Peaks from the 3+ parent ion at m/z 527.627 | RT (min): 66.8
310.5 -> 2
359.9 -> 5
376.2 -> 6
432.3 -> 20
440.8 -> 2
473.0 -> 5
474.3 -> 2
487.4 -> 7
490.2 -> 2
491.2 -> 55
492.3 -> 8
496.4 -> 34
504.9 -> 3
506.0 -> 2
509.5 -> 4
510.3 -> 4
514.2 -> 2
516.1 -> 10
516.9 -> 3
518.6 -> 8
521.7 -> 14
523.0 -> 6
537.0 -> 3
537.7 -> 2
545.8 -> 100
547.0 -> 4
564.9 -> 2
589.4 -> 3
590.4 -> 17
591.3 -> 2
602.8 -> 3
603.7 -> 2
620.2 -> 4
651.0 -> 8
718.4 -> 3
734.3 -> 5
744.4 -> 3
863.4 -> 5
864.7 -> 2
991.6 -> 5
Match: (tmt)-ATAFNEQVDK(tmt), almost certain
Explained intensity: 73% | Observed mass: 1579.859 Da | Order not fixed by the main ion series: A1-F4
Interpreted peaks:
* 376.2 = y(1) +K(tmt)
* 491.2 = y(2) +D
* 718.4 = y(4) +QV
* 620.2 = b(4)
* 734.3 = b(5) +N
* 863.4 = b(6) +E
* 432.3 = b(6)^2
* 991.6 = b(7) +Q
* 496.4 = b(7)^2
* 545.8 = b(8)^2 +V
* 590.4 = y(3) or y(8)^2
* 521.7 = precursor-H2O^3
* 492.3 = y(2)+i

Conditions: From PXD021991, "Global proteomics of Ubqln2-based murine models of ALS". Species listed for the study: Homo sapiens and Mus musculus. The sample: material: hippocampus; tmt channels: Ubqln2 knockout and wild type littermates mixed; method: TMT10-plex SPS-MS3, Orbitrap Fusion; fraction: 3. Enzyme: trypsin. Fragmented by CID. The fragment scans are low resolution (about ±0.5 m/z).